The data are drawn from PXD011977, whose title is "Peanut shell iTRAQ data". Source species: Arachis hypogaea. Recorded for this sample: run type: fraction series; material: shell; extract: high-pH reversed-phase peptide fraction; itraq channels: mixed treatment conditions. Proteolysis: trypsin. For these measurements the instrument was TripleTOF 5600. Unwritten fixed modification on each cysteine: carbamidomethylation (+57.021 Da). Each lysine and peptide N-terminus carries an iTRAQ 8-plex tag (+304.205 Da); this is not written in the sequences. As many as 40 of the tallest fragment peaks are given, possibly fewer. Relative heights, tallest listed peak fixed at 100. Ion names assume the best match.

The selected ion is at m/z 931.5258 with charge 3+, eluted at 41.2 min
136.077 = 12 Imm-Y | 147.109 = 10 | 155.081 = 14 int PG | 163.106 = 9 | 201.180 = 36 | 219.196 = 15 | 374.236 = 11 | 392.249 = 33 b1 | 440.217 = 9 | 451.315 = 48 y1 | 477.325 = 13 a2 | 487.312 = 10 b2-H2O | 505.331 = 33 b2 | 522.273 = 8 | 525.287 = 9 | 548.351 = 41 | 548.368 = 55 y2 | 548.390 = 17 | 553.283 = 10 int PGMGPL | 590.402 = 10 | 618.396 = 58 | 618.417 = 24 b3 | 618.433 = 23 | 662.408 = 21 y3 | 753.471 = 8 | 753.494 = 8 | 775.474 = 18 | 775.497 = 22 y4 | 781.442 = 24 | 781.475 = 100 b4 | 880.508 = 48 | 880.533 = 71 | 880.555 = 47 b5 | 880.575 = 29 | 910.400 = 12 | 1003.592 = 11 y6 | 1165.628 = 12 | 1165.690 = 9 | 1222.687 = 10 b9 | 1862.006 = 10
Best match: SILYVPGMGPLNNEEVINPK (99%)
Molecular formula: C112[13C]14H206N30[15N]2O36S; Precursor error: +5.4 ppm; Backbone bonds with an ion: 11 of 19; Precursor neutral mass: 2791.556 Da